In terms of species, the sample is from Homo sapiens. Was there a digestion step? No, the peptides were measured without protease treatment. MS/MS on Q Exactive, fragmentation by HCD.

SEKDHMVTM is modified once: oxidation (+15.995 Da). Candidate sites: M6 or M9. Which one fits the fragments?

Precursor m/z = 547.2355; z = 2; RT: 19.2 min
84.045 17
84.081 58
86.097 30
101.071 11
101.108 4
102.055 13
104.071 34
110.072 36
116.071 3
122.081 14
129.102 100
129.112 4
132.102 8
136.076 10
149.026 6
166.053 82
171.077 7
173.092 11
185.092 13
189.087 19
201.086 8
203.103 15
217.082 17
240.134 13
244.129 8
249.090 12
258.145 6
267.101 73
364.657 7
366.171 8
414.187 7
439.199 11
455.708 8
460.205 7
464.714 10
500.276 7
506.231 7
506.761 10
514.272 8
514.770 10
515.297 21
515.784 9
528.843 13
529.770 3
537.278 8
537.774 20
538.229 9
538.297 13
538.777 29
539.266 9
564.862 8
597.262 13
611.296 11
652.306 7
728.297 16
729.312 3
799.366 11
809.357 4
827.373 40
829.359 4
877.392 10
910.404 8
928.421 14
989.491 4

Judged by y1 at 166.053, y2 at 267.101 and b7 at 827.373, the fit is to M9 and not to M6. The modified residue is M9: SEKDHMVTM(ox).

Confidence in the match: secure
Fragment assignments:
y1: 166.053
y2: 267.101
imm K-17: 84.081
b7: 827.373
imm H: 110.072
a2: 189.087
imm E-18: 84.045
b2: 217.082
b6: 728.297
y2-64: 203.103
b8: 928.421
int. EK-18: 240.134
b5: 597.262
imm E: 102.055
y2-18: 249.090
y7^2: 439.199
y7: 877.392
b8^2: 464.714
prec-18^2: 538.229
int. KD: 244.129
b8-18^2: 455.708
y3: 366.171
b8-18: 910.404
b7^2: 414.187
b6^2: 364.657
b4: 460.205
int. EK: 258.145
b7-18: 809.357
imm K: 101.108